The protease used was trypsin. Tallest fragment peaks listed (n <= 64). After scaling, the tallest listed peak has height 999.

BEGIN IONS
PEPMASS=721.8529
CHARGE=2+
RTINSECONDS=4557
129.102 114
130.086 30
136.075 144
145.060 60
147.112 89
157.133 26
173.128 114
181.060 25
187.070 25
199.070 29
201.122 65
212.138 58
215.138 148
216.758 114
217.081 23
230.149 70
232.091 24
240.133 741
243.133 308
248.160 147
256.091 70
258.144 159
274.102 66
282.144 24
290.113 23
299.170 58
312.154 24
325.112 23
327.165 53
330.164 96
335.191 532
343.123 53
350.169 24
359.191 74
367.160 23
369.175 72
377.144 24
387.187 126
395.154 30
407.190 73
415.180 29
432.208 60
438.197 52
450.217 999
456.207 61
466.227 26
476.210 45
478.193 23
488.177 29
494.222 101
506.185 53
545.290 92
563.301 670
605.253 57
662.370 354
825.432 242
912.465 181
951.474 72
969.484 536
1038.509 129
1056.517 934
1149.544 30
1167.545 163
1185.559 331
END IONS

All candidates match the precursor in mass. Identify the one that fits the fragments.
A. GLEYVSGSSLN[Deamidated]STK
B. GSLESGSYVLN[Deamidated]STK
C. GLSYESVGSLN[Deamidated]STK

Option B: GSLESGSYVLN[Deamidated]STK. Matched b and y ions by option: 5 for A, 14 for B and 7 for C.

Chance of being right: 0.99
Ions assigned:
129.102 y1-H2O
130.086 y1-NH3
136.075 immonium Y
145.060 b2
147.112 y1
173.128 internal SL-CO
199.070 internal ES-H2O
201.122 internal SL
215.138 internal LE-CO
217.081 internal ES
230.149 a3
232.091 internal SGS
240.133 b3-H2O
243.133 internal LE
248.160 y2
256.091 internal ESG-H2O
258.144 b3
274.102 internal ESG
312.154 internal SLE-H2O
330.164 internal SLE
335.191 y3
350.169 internal SYV
359.191 a4
369.175 b4-H2O
387.187 b4
395.154 internal SGSY
407.190 internal GSYV
432.208 y4-H2O
450.217 y4
456.207 b5-H2O
545.290 y5-H2O
563.301 y5
662.370 y6
825.432 y7
912.465 y8
951.474 y9-H2O
969.484 y9
1038.509 y10-H2O
1056.517 y10
1167.545 y11-H2O
1185.559 y11